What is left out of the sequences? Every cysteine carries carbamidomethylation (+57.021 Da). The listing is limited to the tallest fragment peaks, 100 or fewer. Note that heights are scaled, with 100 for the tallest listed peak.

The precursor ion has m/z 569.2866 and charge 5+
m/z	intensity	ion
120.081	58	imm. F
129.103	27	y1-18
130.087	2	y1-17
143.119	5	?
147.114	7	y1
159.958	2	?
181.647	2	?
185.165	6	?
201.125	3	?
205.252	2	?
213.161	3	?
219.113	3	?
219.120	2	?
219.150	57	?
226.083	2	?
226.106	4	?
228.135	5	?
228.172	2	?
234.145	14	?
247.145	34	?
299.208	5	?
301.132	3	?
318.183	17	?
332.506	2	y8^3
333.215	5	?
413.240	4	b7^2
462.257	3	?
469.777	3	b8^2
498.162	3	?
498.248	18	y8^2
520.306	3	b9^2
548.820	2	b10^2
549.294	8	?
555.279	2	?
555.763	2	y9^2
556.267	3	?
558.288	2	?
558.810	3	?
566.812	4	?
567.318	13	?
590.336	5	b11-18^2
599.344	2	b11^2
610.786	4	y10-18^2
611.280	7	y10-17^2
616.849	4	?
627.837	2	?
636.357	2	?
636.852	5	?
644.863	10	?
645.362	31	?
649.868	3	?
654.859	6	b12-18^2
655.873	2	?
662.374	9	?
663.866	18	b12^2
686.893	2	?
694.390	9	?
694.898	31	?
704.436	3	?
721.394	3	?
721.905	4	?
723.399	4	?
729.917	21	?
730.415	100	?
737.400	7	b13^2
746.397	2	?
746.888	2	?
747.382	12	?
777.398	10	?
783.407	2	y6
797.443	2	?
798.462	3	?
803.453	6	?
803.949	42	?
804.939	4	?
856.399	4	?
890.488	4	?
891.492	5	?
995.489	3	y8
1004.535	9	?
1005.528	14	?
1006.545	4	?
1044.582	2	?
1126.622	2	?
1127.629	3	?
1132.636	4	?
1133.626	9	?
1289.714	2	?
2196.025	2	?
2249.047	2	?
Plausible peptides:
#1 SFRILAHLTGTEFMQDPDDEHVRK | 0.90
Calculated mass: 2841.3868 Da
Precursor error: +3.4 ppm
Backbone bonds with an ion: 11 of 23
Measured neutral mass: 2841.397 Da
Order taken from the database: S1-H7, M14-Q15, P17-D18, D19-R23

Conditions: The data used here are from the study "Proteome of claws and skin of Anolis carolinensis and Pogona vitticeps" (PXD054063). The study's record names Anolis carolinensis and Pogona vitticeps. Sample details: material: back skin. Proteolysis was carried out with trypsin. For these measurements the instrument was Orbitrap Exploris 480 and fragmentation was done by HCD.